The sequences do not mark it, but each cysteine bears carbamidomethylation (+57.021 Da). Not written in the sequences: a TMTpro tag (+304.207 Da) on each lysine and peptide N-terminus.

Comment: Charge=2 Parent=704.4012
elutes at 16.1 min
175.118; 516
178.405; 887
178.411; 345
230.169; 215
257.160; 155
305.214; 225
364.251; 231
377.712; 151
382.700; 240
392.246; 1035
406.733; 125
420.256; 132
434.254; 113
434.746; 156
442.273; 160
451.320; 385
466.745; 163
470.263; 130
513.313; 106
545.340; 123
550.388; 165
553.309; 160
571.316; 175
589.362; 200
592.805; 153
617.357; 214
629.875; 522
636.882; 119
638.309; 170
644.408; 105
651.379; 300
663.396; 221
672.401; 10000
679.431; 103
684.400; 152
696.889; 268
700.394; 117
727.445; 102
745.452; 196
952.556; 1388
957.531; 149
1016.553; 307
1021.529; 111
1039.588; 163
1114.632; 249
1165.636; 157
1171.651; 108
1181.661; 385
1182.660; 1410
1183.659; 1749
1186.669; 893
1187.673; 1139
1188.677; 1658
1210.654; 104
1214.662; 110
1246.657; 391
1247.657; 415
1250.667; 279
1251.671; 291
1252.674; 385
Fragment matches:
m/z 175.118: y1 +R
m/z 545.340: y5
m/z 644.408: y6 +V
m/z 1016.553: y9 +PQM[+15.9949]
m/z 392.246: b1 +S
m/z 617.357: b3 +PQ
m/z 1021.529: b7
m/z 257.160: y2-NH3
m/z 727.445: y7-CH4SO
m/z 952.556: y9-CH4SO
m/z 700.394: b4-CH4SO
m/z 957.531: b7-CH4SO
m/z 364.251: a1
m/z 589.362: a3
m/z 672.401: precursor-CH4SO++
m/z 305.214: cleaved tag
Call: SPQM[+15.9949]VSAIVR
Match confidence: highly likely
Lower-ranked matches: none
Mods: oxidation on M4 | Molecular formula: C54[13C]7H107N15[15N]2O18S | Calculated mass: 1406.7876 Da | Precursor mass error: +0.2 ppm | Intensity explained: 49% | Bond coverage: 6 of 9 | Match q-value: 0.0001 | Source protein: Catenin beta-1 (CTNNB1, P35222) | Protein positions: 191-200 | Taxon: Homo sapiens | Precursor neutral mass: 1406.788 Da | Order not fixed by the main ion series: P2-Q3, S6-A7, I8-V9

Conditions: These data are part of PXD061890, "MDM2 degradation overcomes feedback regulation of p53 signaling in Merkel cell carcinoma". Species of origin: Homo sapiens. The peptides come from proteins digested with trypsin. The peptide ions were fragmented by HCD; the mass spectrometer was Orbitrap Fusion Lumos.